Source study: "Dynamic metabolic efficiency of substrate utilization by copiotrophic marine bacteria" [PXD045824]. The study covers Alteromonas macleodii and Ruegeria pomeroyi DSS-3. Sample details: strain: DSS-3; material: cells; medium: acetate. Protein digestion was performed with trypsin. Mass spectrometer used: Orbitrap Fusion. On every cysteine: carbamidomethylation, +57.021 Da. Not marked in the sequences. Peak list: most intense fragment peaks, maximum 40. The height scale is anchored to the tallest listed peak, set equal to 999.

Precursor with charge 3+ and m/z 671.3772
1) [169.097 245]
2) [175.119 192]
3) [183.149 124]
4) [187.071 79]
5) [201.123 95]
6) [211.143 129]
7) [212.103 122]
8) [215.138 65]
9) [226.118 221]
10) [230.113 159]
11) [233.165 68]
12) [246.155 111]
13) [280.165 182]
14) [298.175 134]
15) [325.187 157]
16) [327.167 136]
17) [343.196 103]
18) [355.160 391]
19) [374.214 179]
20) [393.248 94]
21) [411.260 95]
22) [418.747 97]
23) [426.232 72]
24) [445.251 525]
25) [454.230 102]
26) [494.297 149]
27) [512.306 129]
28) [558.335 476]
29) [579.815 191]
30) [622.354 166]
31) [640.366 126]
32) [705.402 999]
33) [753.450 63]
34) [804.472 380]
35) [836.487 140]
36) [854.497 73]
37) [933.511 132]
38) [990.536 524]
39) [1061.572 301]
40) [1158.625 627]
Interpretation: QTLPLSLTPAGEVFLAQAR (99%)
Elemental formula: C91H150N24O27
Mass error: -0.2 ppm
Backbone bonds with an ion: 15 of 18
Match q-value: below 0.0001
Protein's organism: Ruegeria pomeroyi
Assigned peaks: y1 175.119; y2 246.155; y3 374.214; y4 445.251; y5 558.335; y6 705.402; y7 804.472; y8 933.511; y9 990.536; y10 1061.572; y11 1158.625; y11^2+ 579.815; b2 230.113; b3 343.196; b6 640.366; b7 753.450; b8 854.497; b2-18 212.103; b3-18 325.187; b6-18 622.354; b8-18 836.487; internal PA 169.097; internal LP-28 183.149; internal GE 187.071; internal LS 201.123; internal LP 211.143; internal TL 215.138; internal PAG 226.118; internal PLS-18 280.165; internal PLS 298.175; internal TPAG 327.167; internal PAGE 355.160; internal LPLS 411.260; internal PAGEV 454.230; internal PLSLT 512.306